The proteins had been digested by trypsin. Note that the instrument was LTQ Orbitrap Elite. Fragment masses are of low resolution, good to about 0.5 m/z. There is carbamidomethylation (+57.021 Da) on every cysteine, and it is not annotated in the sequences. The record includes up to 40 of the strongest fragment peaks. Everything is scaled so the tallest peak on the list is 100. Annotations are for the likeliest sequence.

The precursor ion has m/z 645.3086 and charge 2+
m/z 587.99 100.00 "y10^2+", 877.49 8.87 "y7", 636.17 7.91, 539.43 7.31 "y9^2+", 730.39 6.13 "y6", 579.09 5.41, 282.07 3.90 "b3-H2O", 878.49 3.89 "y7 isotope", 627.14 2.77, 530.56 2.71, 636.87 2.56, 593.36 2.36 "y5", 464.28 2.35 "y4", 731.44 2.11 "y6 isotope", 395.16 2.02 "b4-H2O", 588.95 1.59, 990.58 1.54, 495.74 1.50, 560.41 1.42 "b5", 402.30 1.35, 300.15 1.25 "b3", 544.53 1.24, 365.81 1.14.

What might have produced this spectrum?
DPSIFHETSTR [confident]

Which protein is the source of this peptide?
Phosphotyrosine protein phosphatase I domain-containing protein (Tb09.160.2100, Q38FI3), residues 163 to 173.

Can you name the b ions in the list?
b3 and b5.

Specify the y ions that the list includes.
y4, y5, y6, y7, y9 and y10.